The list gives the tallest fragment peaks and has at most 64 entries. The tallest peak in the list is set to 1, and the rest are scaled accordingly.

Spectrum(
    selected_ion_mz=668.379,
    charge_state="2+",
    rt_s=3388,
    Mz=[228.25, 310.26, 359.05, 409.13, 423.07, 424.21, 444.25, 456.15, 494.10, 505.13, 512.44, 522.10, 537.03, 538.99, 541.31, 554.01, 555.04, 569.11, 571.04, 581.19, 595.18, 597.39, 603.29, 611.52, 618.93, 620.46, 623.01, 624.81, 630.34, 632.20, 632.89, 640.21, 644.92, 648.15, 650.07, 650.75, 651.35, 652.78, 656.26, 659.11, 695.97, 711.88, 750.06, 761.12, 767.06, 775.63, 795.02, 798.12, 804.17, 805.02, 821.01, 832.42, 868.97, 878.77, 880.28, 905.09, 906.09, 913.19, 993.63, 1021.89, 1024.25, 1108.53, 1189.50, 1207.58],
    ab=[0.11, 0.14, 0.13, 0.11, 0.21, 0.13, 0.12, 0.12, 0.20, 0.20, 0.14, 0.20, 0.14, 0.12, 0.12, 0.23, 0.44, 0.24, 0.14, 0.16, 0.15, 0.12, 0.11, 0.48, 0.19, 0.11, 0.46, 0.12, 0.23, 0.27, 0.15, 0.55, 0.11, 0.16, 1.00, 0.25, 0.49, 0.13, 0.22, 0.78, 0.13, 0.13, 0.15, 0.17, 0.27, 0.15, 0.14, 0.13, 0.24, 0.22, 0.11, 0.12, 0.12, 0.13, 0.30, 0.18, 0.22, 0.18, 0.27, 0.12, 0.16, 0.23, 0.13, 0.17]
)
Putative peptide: KVDLLAASDLYK, probability 99%
Chemical formula: C61H102N14O19 | Calculated monoisotopic mass: 1334.7446 Da | Intensity explained: 29% | Precursor neutral mass: 1334.743 Da | Residues the ladder does not order: D3-L4, A7-S8
Matched peaks: 310.26 y2+; 423.07 y3+; 456.15 b4+; 541.31 a5+; 555.04 y10++; 569.11 b5+; 640.21 b6+; 659.11 p-H2O++; 767.06 y7+; 798.12 b8+; 880.28 y8+; 913.19 b9+; 1108.53 y10+; 1189.50 b11+; 1207.58 y11+

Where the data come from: Proteins were proteolysed with trypsin. Setup: Orbitrap Fusion Lumos, CID. Fragment m/z values are accurate only to about 0.5.